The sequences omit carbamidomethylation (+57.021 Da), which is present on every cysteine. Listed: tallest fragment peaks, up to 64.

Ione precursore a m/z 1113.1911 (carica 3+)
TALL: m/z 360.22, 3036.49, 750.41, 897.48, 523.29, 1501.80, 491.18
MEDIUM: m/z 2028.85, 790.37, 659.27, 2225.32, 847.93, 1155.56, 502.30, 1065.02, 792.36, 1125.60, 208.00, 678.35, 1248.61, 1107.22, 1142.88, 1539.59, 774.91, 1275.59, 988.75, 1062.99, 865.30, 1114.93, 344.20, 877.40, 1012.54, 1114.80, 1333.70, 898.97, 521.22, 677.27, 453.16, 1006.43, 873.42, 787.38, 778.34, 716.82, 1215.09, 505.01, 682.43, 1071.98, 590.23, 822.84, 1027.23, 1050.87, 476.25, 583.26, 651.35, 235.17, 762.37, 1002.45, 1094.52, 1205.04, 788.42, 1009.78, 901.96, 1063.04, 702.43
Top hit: AEM[Oxidation]DNVITQMDNYTQQELADLFVQYNVK selected as M+1
Chance of being right: 75%
Next best: n/a
Observed mass: 3336.551 Da (M+1 peak)
Peak labels: y3 at 360.22, y4 at 523.29, y5 at 651.35, y6 at 750.41, y13-H2O^2 at 774.91, y14^2 at 847.93, y7 at 897.48, y18^2 at 1094.52, y9 at 1125.60, y20-H2O^2 at 1215.09

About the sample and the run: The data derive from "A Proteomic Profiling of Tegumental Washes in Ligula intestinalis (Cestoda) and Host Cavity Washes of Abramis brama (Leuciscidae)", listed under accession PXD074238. The study characterises the host–parasite interface between Ligula intestinalis plerocercoids and their fish host, the common bream. Proteomes of tegumental washes from the parasite surface and of body cavity washes from infected and uninfected bream were compared, with each sample run in duplicate. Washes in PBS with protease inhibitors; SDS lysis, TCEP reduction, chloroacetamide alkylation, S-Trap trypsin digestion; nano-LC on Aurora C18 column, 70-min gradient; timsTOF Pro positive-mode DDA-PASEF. Sample details: extract: PBS wash with protease inhibitors. The protease here was trypsin. Instrument: timsTOF Pro.